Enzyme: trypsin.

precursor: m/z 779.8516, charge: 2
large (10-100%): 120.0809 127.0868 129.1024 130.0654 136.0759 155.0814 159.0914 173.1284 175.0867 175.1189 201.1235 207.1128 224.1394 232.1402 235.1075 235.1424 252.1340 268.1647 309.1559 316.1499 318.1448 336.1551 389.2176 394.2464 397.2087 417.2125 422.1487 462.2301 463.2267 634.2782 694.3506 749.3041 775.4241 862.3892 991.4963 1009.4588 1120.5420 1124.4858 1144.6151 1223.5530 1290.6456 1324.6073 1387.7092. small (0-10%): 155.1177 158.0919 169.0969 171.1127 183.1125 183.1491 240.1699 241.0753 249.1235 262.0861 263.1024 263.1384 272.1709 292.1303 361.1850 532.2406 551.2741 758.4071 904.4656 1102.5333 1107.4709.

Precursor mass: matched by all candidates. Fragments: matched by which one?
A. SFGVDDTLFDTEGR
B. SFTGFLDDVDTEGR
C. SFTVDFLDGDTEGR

Option C, SFTVDFLDGDTEGR. Compare the matched b and y ions: 7 for A, 8 for B and 13 for C.

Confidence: 99%
Peaks accounted for: [(175.1189, "y1"), (232.1402, "y2"), (361.1850, "y3"), (462.2301, "y4"), (634.2782, "y6"), (749.3041, "y7"), (862.3892, "y8"), (1009.4588, "y9"), (1124.4858, "y10"), (1223.5530, "y11"), (1324.6073, "y12"), (235.1075, "b2"), (336.1551, "b3"), (158.0919, "y1-17"), (318.1448, "b3-18"), (417.2125, "b4-18"), (532.2406, "b5-18"), (207.1128, "a2"), (173.1284, "internal TV-28"), (183.1125, "internal TV-18"), (201.1235, "internal TV"), (249.1235, "internal FT"), (263.1024, "internal DF"), (316.1499, "internal TVD"), (120.0809, "Imm-F")]